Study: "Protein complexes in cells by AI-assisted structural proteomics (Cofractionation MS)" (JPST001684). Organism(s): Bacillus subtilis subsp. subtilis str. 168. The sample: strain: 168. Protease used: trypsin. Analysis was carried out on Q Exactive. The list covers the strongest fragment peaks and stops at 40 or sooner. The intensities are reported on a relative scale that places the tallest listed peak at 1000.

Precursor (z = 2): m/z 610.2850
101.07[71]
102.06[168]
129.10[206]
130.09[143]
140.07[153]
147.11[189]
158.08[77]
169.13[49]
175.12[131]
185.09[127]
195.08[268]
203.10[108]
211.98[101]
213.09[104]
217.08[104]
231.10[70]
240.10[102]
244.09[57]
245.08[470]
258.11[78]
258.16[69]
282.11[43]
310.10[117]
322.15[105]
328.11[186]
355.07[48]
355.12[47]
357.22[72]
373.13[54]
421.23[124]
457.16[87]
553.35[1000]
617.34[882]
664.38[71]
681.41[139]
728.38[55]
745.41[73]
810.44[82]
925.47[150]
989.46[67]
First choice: ETDEQPVVM[Oxidation]R (near certain)
Mods: oxidation on M9
Chemical formula: C49H82N14O20S
Explained intensity: 62%
Cleavages seen: 6 of 9
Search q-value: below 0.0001
From protein: Glutamine--fructose-6-phosphate aminotransferase [isomerizing] (glmS, P0CI73)
Location: 255-264
Order not fixed by the main ion series: E1-T2, D3-E4, P6-V7
Identified fragments:
175.12 y1
322.15 y2
421.23 y3
617.34 y5
745.41 y6
989.46 y8
231.10 b2
258.16 y2-CH4SO
357.22 y3-CH4SO
553.35 y5-CH4SO
681.41 y6-CH4SO
728.38 y6-NH3
810.44 y7-CH4SO
925.47 y8-CH4SO
213.09 b2-H2O
328.11 b3-H2O
457.16 b4-H2O
102.06 a1
203.10 a2
355.12 int DEQ-H2O
373.13 int DEQ
101.07 immonium Q